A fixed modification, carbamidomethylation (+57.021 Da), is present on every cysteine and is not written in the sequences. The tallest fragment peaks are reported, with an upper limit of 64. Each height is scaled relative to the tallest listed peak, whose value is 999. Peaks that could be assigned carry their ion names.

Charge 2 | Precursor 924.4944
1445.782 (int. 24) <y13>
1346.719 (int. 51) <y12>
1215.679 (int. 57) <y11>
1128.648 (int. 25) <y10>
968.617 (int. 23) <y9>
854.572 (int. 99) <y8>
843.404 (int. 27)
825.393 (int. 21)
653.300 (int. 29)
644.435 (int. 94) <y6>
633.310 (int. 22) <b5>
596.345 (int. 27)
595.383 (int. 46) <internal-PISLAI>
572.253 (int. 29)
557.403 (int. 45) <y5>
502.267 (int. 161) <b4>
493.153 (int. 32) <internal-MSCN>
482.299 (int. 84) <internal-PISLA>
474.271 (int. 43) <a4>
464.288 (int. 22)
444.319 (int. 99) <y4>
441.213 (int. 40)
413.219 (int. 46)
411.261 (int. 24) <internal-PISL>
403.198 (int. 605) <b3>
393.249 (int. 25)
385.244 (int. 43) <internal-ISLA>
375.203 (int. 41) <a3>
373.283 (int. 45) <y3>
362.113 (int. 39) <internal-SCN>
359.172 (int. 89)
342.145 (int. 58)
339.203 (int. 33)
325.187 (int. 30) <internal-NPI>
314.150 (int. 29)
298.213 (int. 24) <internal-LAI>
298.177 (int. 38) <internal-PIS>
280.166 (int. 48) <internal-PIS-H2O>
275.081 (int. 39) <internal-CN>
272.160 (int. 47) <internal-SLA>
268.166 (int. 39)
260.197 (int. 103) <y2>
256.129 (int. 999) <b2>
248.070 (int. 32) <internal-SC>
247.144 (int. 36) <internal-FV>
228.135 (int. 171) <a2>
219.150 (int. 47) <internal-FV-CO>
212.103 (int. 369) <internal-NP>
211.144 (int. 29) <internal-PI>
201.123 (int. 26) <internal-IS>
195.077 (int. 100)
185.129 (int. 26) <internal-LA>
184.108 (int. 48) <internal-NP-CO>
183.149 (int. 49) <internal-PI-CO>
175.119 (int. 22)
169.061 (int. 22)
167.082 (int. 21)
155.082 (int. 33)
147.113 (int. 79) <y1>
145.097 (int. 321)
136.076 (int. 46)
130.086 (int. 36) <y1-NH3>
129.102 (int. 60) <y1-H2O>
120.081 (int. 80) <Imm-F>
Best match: (+26)-TQFVMSCNPISLAILK
How sure: 0.90
Competing matches: none found
PTMs: an acetaldehyde adduct on the N-terminus
Calculated mass: 1846.9685 Da
Bonds covered: 13 of 15
Protein match: Glycine cleavage system P protein, subunit 1 (gcvP1, Q73M84)
Protein's organism: Treponema denticola

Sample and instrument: Taxonomy: Treponema denticola ATCC 35405. Experimental condition: strain: ATCC 35405. Protein digestion was performed with trypsin. The peptide ions were fragmented by HCD; the mass spectrometer was Q Exactive.